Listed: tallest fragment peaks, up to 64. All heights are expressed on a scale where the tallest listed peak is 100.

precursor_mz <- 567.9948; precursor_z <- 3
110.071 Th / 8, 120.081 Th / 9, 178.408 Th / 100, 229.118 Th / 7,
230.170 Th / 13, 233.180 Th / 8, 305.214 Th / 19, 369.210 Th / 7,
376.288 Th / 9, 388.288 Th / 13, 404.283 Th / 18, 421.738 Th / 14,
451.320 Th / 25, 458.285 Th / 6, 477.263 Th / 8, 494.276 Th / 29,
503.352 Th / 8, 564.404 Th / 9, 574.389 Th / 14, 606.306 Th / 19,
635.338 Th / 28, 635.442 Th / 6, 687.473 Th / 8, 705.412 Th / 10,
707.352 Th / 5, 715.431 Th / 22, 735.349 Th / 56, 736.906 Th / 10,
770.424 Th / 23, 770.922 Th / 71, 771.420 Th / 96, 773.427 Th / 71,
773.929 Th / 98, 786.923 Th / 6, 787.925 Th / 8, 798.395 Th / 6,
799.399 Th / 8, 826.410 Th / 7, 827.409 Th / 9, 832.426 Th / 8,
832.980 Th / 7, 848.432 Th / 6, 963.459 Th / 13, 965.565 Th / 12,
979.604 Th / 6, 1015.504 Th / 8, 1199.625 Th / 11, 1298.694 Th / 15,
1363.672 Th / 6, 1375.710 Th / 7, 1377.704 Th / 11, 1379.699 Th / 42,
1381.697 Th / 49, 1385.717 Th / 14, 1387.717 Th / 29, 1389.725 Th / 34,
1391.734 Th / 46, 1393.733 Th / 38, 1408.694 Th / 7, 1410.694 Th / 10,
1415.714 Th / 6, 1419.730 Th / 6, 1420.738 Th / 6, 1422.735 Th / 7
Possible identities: {"[TMTpro]-VVAIYDYTK[TMTpro] + a sodium ion in place of a proton (+21.982 Da) (site open)": "40%"}
Neutral mass: 1700.963 Da
Matched peaks: y1 451.320; y3 715.431; cleaved tag 305.214; b1 404.283; y8 1298.694; b3 574.389; y7 1199.625; a1 376.288; y5 1015.504; b2 503.352; b4 687.473

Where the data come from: The sample was prepared from Homo sapiens. Proteins were cut into peptides with trypsin. Acquired on Orbitrap Fusion Lumos with HCD.